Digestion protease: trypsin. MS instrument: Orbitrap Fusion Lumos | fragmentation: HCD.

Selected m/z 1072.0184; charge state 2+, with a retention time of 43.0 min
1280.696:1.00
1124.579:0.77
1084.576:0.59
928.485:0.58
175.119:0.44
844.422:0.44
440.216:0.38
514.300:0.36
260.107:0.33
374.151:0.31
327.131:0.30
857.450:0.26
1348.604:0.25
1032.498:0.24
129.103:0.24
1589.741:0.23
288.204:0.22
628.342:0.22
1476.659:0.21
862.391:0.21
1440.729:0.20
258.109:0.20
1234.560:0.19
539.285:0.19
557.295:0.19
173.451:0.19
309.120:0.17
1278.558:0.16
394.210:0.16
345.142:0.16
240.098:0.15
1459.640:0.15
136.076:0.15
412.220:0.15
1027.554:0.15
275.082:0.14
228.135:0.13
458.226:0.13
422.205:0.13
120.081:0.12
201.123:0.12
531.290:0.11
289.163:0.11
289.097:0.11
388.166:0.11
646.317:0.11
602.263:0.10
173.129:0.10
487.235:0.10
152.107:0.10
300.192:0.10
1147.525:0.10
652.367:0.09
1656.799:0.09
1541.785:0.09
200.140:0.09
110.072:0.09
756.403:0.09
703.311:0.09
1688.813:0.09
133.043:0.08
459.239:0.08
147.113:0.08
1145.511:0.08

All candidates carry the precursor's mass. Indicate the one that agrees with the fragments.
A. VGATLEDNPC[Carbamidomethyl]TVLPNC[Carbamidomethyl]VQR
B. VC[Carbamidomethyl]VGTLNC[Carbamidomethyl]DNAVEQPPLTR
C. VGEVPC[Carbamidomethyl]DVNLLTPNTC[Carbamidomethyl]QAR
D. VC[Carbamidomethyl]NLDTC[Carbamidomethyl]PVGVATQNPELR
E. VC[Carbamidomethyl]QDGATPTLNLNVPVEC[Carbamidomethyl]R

The answer is D, VC[Carbamidomethyl]NLDTC[Carbamidomethyl]PVGVATQNPELR. Number of matched b and y ions: 2 for A, 2 for B, 1 for C, 18 for D and 3 for E.

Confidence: very high
Assignments: [(175.119, "y1"), (288.204, "y2"), (514.300, "y4"), (628.342, "y5"), (756.403, "y6"), (857.450, "y7"), (928.485, "y8"), (1027.554, "y9"), (1084.576, "y10"), (1280.696, "y12"), (1440.729, "y13"), (1541.785, "y14"), (1656.799, "y15"), (260.107, "b2"), (374.151, "b3"), (487.235, "b4"), (602.263, "b5"), (703.311, "b6"), (459.239, "a4"), (228.135, "int. GVA"), (388.166, "int. C[Carbamidomethyl]NL"), (133.043, "Imm-C(cam)")]